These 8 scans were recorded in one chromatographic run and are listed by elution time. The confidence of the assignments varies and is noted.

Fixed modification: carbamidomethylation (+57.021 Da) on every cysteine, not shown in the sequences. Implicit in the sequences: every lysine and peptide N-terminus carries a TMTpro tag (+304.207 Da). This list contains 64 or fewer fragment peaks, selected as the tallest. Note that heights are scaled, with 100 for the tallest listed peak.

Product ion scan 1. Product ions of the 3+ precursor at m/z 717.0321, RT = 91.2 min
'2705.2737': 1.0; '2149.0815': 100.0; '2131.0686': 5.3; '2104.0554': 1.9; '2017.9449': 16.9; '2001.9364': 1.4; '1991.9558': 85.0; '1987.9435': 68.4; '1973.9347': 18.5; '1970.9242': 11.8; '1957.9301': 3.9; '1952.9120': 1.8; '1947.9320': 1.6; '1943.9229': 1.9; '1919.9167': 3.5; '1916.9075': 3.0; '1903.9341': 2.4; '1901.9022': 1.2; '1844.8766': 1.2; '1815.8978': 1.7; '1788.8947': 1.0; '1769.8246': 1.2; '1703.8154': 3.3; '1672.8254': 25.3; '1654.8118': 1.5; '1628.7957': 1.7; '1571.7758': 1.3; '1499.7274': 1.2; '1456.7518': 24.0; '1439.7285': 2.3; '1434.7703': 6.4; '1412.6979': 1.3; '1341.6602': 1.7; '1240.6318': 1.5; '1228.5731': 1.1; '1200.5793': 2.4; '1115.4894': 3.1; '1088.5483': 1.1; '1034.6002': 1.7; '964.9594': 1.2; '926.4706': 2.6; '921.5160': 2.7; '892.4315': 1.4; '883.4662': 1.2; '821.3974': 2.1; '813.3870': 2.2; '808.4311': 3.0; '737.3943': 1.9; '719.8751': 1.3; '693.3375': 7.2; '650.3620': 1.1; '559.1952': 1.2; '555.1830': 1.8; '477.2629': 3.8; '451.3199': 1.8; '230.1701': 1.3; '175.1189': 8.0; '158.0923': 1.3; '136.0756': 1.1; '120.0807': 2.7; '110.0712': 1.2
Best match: none found

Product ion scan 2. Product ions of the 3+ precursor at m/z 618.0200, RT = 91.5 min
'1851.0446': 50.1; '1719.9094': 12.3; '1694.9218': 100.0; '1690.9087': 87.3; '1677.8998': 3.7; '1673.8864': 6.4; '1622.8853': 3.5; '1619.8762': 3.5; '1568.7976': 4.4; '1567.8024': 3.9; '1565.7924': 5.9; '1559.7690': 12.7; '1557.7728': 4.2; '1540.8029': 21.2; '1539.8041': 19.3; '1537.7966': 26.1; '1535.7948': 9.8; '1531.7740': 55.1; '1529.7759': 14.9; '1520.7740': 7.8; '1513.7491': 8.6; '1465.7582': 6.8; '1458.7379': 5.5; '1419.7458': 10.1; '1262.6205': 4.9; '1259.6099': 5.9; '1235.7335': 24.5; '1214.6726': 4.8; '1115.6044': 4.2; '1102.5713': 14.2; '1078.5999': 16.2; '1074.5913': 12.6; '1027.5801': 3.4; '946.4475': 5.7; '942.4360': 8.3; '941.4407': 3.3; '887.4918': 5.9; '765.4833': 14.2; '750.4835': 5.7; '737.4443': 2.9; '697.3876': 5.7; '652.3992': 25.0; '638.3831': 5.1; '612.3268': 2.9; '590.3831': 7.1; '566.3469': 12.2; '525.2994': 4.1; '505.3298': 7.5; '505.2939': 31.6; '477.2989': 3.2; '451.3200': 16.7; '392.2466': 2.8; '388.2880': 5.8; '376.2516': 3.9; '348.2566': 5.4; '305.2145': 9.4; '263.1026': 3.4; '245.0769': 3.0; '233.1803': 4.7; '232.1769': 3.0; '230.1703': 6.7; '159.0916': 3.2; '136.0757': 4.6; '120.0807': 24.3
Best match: GYIVVEDLWK, carrying a sodium ion in place of a proton (+21.982 Da) at an undetermined site 40%
Peak identities:
136.0757,Imm-Y
159.0916,Imm-W
305.2145,intact tag
451.3200,y1+
525.2994,b2+
638.3831,b3+
750.4835,y3+
887.4918,y4+
1102.5713,b7+
1115.6044,y6+
1214.6726,y7+

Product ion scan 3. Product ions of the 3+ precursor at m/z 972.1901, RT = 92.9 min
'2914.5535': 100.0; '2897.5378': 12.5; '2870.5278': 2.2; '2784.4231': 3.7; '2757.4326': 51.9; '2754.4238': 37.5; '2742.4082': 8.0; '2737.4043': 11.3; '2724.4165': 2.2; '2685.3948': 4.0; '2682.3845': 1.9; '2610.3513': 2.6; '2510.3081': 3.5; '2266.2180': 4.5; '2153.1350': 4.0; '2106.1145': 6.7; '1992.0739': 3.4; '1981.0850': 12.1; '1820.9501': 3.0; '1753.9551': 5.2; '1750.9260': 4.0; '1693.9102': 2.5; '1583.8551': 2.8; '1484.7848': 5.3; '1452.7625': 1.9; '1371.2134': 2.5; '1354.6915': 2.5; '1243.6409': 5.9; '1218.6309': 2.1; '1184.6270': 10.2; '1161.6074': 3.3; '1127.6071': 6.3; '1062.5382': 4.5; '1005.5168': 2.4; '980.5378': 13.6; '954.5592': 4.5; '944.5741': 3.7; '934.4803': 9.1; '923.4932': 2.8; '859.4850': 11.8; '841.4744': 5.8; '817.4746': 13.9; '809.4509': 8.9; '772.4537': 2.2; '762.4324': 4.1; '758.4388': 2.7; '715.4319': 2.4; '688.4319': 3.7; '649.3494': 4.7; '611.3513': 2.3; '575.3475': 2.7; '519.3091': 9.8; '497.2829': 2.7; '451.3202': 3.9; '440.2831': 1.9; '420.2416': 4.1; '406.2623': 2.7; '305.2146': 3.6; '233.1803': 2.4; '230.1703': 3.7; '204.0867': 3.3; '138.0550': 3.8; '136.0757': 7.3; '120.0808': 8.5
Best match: no reliable match

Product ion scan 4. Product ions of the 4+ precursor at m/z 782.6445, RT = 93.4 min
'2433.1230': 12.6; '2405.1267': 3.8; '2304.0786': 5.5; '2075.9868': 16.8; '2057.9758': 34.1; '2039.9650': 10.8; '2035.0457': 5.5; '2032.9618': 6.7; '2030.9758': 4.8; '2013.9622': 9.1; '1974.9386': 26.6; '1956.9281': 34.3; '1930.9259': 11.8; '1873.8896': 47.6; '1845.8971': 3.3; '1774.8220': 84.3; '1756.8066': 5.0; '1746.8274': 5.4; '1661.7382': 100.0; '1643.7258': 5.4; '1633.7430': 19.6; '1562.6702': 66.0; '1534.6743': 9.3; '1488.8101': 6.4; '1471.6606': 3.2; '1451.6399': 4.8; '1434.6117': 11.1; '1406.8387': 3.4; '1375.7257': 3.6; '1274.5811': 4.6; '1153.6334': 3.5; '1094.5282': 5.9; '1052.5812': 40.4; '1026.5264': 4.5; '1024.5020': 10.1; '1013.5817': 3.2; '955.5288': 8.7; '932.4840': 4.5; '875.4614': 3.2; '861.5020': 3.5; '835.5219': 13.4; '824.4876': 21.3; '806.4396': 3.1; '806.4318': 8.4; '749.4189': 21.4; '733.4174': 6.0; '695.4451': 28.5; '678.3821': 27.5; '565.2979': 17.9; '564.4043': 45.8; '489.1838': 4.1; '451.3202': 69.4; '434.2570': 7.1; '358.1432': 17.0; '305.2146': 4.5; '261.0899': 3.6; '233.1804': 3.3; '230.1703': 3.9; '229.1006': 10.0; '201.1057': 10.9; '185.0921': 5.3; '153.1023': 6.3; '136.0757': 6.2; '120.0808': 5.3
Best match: unknown

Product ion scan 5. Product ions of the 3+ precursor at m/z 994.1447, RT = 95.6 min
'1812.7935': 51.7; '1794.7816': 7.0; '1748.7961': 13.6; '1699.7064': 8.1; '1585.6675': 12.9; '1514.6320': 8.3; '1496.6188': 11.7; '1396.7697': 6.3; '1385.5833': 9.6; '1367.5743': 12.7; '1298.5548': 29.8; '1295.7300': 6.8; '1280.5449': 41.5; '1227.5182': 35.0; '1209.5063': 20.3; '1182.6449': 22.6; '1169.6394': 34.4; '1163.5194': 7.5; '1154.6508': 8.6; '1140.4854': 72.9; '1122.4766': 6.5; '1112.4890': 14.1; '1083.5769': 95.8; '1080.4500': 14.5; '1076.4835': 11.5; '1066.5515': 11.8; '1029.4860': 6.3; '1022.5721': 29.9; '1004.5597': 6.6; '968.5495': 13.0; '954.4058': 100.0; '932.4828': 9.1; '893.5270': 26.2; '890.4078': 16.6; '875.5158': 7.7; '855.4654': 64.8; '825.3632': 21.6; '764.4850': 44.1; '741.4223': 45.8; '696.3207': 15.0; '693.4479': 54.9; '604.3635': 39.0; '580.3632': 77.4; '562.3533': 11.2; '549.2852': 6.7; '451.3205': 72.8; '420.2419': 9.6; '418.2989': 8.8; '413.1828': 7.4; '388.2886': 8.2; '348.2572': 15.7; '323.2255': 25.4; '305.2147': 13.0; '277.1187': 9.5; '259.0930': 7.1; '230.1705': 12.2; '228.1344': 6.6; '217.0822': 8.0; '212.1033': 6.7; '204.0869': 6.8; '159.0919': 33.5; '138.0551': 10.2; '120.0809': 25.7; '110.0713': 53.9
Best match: unknown

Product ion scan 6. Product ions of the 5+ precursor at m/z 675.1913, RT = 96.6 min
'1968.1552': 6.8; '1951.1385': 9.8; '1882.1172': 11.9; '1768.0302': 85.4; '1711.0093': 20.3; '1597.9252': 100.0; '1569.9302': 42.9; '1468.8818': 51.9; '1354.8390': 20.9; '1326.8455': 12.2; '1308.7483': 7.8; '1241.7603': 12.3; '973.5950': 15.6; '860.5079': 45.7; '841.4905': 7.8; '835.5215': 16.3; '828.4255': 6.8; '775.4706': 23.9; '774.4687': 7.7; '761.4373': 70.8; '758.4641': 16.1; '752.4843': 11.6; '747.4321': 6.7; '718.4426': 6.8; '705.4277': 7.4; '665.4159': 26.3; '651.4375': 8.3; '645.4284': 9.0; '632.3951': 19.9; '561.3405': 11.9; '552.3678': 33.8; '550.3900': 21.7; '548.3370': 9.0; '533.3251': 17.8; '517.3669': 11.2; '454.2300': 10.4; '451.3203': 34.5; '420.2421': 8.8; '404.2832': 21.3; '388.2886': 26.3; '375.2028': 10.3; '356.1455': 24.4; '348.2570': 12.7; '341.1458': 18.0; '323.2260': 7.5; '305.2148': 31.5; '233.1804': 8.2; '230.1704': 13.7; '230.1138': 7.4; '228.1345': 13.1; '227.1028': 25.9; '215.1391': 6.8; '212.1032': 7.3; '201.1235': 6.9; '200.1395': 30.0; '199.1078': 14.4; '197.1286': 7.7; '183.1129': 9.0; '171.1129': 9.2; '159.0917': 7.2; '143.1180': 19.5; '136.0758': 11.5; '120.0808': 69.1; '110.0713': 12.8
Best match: VIQELRPTLNELGISTPEELGLDKV 99%
Modified residues: only the fixed ones; Matched intensity: 41%; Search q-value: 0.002
Peak identities:
305.2148,intact tag
356.1455,int PEE
404.2832,b1+
517.3669,b2+
550.3900,y2+
645.4284,b3+
665.4159,y3+
718.4426,int GLDK
774.4687,b4+
835.5215,y5+
1241.7603,b8+
1326.8455,a9+
1354.8390,b9+
1468.8818,b10+
1569.9302,a11+
1597.9252,b11+
1711.0093,b12+
1768.0302,b13+
1968.1552,b15+

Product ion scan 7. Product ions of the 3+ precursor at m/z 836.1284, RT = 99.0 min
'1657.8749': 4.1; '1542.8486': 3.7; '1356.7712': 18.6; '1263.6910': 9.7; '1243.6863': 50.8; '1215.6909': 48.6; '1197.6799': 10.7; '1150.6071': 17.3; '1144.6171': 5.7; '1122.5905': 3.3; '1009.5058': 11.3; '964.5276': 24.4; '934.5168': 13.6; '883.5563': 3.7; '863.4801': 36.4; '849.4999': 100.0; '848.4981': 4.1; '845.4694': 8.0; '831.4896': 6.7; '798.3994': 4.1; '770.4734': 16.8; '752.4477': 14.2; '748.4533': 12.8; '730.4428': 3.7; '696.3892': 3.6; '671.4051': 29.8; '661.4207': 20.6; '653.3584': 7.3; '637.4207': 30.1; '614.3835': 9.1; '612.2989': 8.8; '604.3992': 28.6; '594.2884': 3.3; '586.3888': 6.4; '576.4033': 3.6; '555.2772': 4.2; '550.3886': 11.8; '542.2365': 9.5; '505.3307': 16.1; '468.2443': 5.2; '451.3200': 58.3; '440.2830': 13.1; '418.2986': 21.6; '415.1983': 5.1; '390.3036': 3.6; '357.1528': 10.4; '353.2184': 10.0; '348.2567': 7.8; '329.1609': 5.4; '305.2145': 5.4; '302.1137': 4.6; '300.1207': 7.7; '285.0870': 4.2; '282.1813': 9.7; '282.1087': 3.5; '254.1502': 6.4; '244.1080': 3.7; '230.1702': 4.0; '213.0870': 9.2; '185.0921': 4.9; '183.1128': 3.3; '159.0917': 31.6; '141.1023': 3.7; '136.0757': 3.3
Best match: ISVGSDAD(-h2o)LVIWDPDSVK 85%
Modified residues: dehydration on D8; Matched intensity: 75%; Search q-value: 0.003
Peak identities:
159.0917,Imm-W
185.0921,int DP-CO
213.0870,int DP
282.1087,int PDS-H2O
300.1207,int PDS
302.1137,int WD
305.2145,intact tag
390.3036,a1+
415.1983,int IWD
418.2986,b1+
451.3200,y1+
505.3307,b2+
550.3886,y2+
576.4033,a3+
586.3888,b3-H2O+
604.3992,b3+
637.4207,y3+
661.4207,b4+
730.4428,b5-H2O+
748.4533,b5+
752.4477,y4+
831.4896,y5-H2O+
845.4694,b6-H2O+
849.4999,y5+
863.4801,b6+
934.5168,b7+
964.5276,y6+
1144.6171,b9+
1150.6071,y7+
1215.6909,a10+
1243.6863,b10+
1263.6910,y8+
1356.7712,b11+
1542.8486,b12+
1657.8749,b13+

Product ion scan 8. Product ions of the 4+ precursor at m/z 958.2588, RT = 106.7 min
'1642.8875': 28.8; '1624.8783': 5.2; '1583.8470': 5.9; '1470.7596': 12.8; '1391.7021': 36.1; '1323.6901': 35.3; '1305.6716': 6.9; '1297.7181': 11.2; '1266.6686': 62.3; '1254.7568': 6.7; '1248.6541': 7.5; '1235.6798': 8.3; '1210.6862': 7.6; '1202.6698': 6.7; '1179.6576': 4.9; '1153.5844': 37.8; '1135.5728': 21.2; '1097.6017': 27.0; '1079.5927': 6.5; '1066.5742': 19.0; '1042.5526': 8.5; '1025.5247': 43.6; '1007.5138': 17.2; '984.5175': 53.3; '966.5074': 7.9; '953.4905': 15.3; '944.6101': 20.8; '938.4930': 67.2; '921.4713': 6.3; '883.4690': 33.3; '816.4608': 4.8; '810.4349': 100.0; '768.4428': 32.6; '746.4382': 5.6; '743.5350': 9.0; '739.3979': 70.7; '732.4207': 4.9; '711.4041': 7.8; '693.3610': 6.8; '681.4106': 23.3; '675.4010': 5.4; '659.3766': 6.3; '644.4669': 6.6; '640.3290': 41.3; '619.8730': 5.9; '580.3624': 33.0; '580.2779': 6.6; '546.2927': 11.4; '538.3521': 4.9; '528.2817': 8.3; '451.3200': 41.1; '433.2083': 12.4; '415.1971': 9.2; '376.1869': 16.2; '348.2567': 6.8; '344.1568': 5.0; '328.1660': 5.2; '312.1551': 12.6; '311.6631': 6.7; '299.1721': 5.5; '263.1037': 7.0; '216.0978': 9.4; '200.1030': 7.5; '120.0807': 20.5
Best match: STM(ox)VAQSQIGFIDFIVEPTFSLLTDSTEK at M+1 99%
Modified residues: oxidation on M3; Matched intensity: 82%; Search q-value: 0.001
Peak identities:
120.0807,Imm-F
200.1030,int AQ
216.0978,int QS
263.1037,int DF
299.1721,int VAQ
344.1568,int QSQ
376.1869,int FID
415.1971,int AQSQ
433.2083,int GFID
451.3200,y1+
546.2927,int PTFSL
580.3624,y2+
640.3290,b3+
659.3766,int PTFSLL
675.4010,b4-CH4SO+
681.4106,y3+
711.4041,a4+
739.3979,b4+
746.4382,b5-CH4SO+
768.4428,y4+
810.4349,b5+
883.4690,y5+
921.4713,b6-NH3+
938.4930,b6+
966.5074,y6-H2O+
984.5175,y6+
1007.5138,b7-H2O+
1025.5247,b7+
1079.5927,y7-H2O+
1097.6017,y7+
1135.5728,b8-H2O+
1153.5844,b8+
1202.6698,b9-CH4SO+
1210.6862,y8+
1248.6541,b9-H2O+
1266.6686,b9+
1297.7181,y9+
1305.6716,b10-H2O+
1323.6901,b10+
1470.7596,b11+
1583.8470,b12+
1624.8783,y12-H2O+
1642.8875,y12+

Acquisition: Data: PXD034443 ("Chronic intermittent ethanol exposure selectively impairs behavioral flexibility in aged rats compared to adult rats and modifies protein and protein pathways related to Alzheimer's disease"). Biological source: Rattus norvegicus. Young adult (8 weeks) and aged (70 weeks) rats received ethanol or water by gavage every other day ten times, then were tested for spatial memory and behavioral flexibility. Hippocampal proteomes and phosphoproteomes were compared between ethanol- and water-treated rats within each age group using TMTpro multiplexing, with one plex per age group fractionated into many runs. Sample details: material: hippocampus; time: aged (70 weeks old at start); tmt mix: ethanol gavage and water gavage rats; fraction: 8. Protease used: trypsin. Measurements were performed with Q Exactive HF as the instrument.